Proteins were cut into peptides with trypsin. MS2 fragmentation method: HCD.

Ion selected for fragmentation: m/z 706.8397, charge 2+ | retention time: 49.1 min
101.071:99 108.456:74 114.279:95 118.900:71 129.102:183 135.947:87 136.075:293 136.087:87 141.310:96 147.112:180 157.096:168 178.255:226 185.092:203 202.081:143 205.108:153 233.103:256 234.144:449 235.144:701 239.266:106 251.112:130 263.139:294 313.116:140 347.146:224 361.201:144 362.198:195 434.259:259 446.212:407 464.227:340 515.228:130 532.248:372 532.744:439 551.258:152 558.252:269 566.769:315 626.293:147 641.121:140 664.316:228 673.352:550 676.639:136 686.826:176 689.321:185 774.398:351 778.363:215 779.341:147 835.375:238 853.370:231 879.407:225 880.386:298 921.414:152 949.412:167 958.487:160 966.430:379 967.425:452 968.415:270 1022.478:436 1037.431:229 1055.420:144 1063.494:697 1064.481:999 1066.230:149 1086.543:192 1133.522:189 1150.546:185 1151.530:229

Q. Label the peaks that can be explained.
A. 147.112 y1+; 673.352 y6+; 774.398 y7+; 1022.478 y9+; 1150.546 y10+; 263.139 b2+; 966.430 b8+; 129.102 y1-H2O+; 958.487 y9-CH4SO+; 1086.543 y10-CH4SO+; 1133.522 y10-NH3+; 566.769 y10-H2O++; 235.144 a2+; 101.071 imm. Q; 136.075 imm. Y; 967.425 b8+ 13C

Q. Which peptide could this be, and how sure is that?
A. YVQTM[Oxidation]TPEQATK, 0.99

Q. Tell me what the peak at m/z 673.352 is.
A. The peak at m/z 673.352 comes from y6+, that is, the last 6 residues (PEQATK), charge 1+.

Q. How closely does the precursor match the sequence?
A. theoretical_mz=706.8399; error=-0.3 ppm.

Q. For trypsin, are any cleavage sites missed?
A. No missed sites.